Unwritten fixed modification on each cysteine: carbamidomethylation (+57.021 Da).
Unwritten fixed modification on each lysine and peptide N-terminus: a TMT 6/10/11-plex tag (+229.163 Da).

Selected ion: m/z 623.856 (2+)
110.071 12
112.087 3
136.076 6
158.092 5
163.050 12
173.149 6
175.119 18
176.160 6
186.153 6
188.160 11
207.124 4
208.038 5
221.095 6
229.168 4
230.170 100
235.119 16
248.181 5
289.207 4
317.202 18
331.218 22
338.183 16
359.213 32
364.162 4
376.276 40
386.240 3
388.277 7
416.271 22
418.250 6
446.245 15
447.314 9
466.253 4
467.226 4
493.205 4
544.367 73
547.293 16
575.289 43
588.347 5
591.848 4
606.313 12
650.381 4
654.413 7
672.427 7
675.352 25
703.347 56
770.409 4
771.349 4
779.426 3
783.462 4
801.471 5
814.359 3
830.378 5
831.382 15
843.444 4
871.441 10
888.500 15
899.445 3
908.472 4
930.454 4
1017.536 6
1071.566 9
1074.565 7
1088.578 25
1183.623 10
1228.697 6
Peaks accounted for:
* 230.170 = whole tag
* 331.218 = a1
* 359.213 = b1
* 376.276 = y1
* 418.250 = a2
* 446.245 = b2
* 447.314 = y2
* 544.367 = y3
* 547.293 = a3
* 575.289 = b3
* 654.413 = y4-H2O
* 672.427 = y4
* 675.352 = a4
* 703.347 = b4
* 783.462 = y5-H2O
* 801.471 = y5
* 843.444 = a6
* 871.441 = b6
* 888.500 = y6
First choice: ESEQPAK (99%)
Elemental formula: C48[13C]8H93N11[15N]2O18
Monoisotopic mass: 1245.6971 Da
Protein: Nuclear pore complex protein Nup153 (NUP153, P49790)
Residues: 1162-1168
Neutral mass: 1245.697 Da
Order not fixed by the main ion series: none

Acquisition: The sample is from Homo sapiens. Recorded for this sample: material: secretome (cell culture supernatant). Proteins were digested with trypsin. The spectra were recorded on Q Exactive.